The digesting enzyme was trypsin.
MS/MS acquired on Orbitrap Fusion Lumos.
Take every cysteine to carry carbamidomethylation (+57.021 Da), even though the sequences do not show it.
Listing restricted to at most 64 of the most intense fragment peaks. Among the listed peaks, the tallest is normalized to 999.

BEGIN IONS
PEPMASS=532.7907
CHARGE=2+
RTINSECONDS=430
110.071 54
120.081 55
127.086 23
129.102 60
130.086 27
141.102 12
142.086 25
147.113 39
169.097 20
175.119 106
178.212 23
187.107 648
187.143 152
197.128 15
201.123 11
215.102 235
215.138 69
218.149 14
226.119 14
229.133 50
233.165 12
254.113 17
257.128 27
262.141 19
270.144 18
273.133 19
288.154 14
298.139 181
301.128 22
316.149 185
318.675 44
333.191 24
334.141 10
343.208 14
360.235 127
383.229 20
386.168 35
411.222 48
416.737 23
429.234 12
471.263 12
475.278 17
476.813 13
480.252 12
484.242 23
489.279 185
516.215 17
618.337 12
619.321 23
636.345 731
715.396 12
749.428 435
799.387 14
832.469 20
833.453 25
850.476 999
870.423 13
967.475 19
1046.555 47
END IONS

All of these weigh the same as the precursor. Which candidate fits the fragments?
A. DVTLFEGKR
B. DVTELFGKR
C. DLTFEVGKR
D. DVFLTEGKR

Option A, DVTLFEGKR.

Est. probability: 99%
Peak annotations:
| m/z | ion |
|---|---|
| 120.08 | F immonium |
| 175.12 | y1 |
| 187.11 | a2 |
| 187.14 | internal-TL-CO |
| 197.13 | internal-TL-H2O |
| 201.12 | internal-VT |
| 215.10 | b2 |
| 215.14 | internal-TL |
| 288.15 | a3 |
| 298.14 | b3-H2O |
| 316.15 | b3 |
| 318.68 | y5++ |
| 334.14 | internal-FEG |
| 343.21 | y3-NH3 |
| 360.24 | y3 |
| 411.22 | b4-H2O |
| 416.74 | y7-H2O++ |
| 429.23 | b4 |
| 471.26 | y4-H2O |
| 475.28 | y8++ |
| 489.28 | y4 |
| 618.34 | y5-H2O |
| 619.32 | y5-NH3 |
| 636.35 | y5 |
| 749.43 | y6 |
| 832.47 | y7-H2O |
| 833.45 | y7-NH3 |
| 850.48 | y7 |